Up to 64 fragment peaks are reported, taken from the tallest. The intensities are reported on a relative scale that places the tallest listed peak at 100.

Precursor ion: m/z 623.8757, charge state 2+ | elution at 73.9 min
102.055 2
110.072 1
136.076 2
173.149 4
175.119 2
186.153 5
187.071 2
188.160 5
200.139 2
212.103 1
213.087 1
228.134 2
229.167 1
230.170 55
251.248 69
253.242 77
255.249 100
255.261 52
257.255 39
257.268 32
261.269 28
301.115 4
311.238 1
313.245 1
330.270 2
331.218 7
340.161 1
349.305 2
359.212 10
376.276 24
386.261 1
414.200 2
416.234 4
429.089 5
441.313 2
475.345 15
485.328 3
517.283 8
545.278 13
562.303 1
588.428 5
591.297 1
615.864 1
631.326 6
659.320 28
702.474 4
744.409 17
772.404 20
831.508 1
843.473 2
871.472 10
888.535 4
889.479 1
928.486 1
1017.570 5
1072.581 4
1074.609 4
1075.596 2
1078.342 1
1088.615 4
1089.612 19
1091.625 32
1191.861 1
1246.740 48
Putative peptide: (+229.16)-EGENLVK(+229.16)
Confidence: confident
Chemical formula: C49[13C]8H97N11[15N]2O17
Theoretical neutral mass: 1245.7334 Da
Error: +2.7 ppm
Bonds covered: 6 of 6
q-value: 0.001
Precursor neutral mass: 1245.737 Da
Interpreted peaks: 376.276 -> y1+ +K(+229.16) | 475.345 -> y2+ +V | 588.428 -> y3+ +L | 702.474 -> y4+ +N | 831.508 -> y5+ +E | 888.535 -> y6+ +G | 359.212 -> b1+ +(+229.16)-E | 416.234 -> b2+ +G | 545.278 -> b3+ +E | 659.320 -> b4+ +N | 772.404 -> b5+ +L | 871.472 -> b6+ +V | 331.218 -> a1+ | 517.283 -> a3+ | 631.326 -> a4+ | 744.409 -> a5+ | 843.473 -> a6+ | 1246.740 -> parent+ | 102.055 -> Imm-E | 230.170 -> tag ion

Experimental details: Sample source (organism): Cyprinodon variegatus. The study asks how the synthetic estrogen ethinyl estradiol changes the liver proteome of adult male sheepshead minnow. Fish were exposed to 100 ng/L ethinyl estradiol or a DMSO solvent control for 7 days. Five pools per treatment, each of three fish, were labelled in one TMT10-plex set and split into 8 fractions. The digest was prepared with trypsin. Which instrument? LTQ Orbitrap Elite.